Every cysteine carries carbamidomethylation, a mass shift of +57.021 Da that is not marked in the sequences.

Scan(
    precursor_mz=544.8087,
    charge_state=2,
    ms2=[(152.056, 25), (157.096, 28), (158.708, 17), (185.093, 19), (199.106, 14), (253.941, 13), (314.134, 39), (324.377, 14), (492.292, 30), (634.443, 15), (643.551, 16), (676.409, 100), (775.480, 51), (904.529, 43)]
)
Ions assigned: 492.292 y4, 676.409 y6 +AI, 775.480 y7 +V, 904.529 y8 +E, 185.093 b2 +SP, 314.134 b3 +E, 157.096 a2
ID: SPEVAIFGIR - fairly high, 90%
Modifications: none; Molecular formula: C50H81N13O14; Theoretical neutral mass: 1087.6026 Da; Share of listed intensity explained: 73%; Bond coverage: 4 of 9; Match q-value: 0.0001; Observed mass: 1087.603 Da; Order not fixed by the main ion series: S1-P2, A5-I6, F7-R10

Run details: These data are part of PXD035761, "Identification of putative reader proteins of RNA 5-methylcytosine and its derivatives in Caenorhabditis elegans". Material from Caenorhabditis elegans was analysed. Recorded for this sample: material: whole worm lysate, RNA bait pulldown; time: gravid adult; medium: NGM plates with E. coli HB101. Enzyme: trypsin. Mass spectrometer: Q Exactive. Multiply charged fragments may be listed at their singly charged m/z, since the data were charge-deconvoluted.